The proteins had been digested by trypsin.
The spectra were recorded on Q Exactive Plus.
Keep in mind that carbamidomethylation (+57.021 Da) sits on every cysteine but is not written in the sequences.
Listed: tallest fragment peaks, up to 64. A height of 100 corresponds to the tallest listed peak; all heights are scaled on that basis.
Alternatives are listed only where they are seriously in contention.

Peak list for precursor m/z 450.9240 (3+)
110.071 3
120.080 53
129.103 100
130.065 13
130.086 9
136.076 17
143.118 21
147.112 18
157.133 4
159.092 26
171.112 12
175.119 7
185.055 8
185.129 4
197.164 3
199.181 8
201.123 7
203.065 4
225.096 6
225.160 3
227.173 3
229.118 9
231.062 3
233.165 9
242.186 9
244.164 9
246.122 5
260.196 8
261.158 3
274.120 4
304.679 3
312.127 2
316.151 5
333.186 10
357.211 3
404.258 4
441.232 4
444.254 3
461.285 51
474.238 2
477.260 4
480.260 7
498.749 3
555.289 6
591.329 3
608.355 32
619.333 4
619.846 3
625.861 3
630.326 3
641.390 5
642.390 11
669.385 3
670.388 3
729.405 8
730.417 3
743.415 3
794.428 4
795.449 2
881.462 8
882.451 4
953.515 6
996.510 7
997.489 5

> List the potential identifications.
LKIDSWFGTRK (0.99)

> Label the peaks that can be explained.
129.103 -> y1-H2O+; 120.080 -> Imm-F; 461.285 -> y4+; 608.355 -> y5+; 159.092 -> Imm-W; 147.112 -> y1+; 229.118 -> int(ID); 130.086 -> y1-NH3+; 242.186 -> b2+; 881.462 -> y7+; 185.055 -> int(DS-H2O); 996.510 -> y8+; 201.123 -> int(ID-CO); 555.289 -> y9++; 246.122 -> int(SW-CO); 316.151 -> int(IDS); 203.065 -> int(DS); 404.258 -> y3+; 274.120 -> int(SW); 441.232 -> y7++; 619.333 -> y10++; 794.428 -> y6+; 498.749 -> y8++; 304.679 -> y5++; 591.329 -> y5-NH3+; 357.211 -> int(KID); 743.415 -> b6+; 444.254 -> y4-NH3+; 225.160 -> b2-NH3+

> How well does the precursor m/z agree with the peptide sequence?
Calc. m/z 450.9225, error +3.4 ppm.